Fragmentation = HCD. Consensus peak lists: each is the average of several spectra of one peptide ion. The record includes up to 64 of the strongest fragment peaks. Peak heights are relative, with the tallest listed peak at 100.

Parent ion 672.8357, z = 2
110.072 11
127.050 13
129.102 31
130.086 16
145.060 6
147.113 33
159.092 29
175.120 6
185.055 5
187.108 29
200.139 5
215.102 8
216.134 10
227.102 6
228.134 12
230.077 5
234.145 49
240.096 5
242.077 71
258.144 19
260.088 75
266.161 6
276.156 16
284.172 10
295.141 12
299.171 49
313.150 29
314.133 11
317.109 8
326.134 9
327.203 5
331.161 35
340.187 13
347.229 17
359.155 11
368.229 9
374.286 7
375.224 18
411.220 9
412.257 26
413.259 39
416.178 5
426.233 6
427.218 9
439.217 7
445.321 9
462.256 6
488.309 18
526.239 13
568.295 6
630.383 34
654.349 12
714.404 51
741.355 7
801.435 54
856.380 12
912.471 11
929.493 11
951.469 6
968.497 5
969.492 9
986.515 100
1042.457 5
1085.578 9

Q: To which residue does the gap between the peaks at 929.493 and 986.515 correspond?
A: Gap: 57.022 | Match: glycine (G) | Residue mass: 57.021

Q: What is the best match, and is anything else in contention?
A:
1. GSDVGQSPELVEK (confidence 99%)

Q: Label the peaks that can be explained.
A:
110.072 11 none
127.050 13 b_2-H2O
129.102 31 y_1-H2O
130.086 16 y_1-NH3
145.060 6 b_2
147.113 33 y_1
159.092 29 none
175.120 6 none
185.055 5 none
187.108 29 internal DV-CO
200.139 5 none
215.102 8 internal DV
216.134 10 none
227.102 6 internal PE
228.134 12 none
230.077 5 none
234.145 49 none
240.096 5 none
242.077 71 b_3-H2O
258.144 19 y_2-H2O
260.088 75 b_3
266.161 6 none
276.156 16 y_2
284.172 10 none
295.141 12 internal QSP-H2O
299.171 49 none
313.150 29 internal QSP
314.133 11 internal SPE
317.109 8 none
326.134 9 none
327.203 5 none
331.161 35 a_4
340.187 13 internal PEL
347.229 17 none
359.155 11 b_4
368.229 9 none
374.286 7 none
375.224 18 y_3
411.220 9 none
412.257 26 none
413.259 39 none
416.178 5 b_5
426.233 6 none
427.218 9 internal SPEL
439.217 7 none
445.321 9 none
462.256 6 none
488.309 18 y_4
526.239 13 none
568.295 6 internal PELVE
630.383 34 none
654.349 12 none
714.404 51 y_6
741.355 7 none
801.435 54 y_7
856.380 12 none
912.471 11 y_8-NH3
929.493 11 y_8
951.469 6 none
968.497 5 y_9-H2O
969.492 9 y_9-NH3
986.515 100 y_9
1042.457 5 none
1085.578 9 y_10

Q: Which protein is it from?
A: NAD-dependent dihydropyrimidine dehydrogenase subunit PreA (preA, P25889), residues 146 to 158.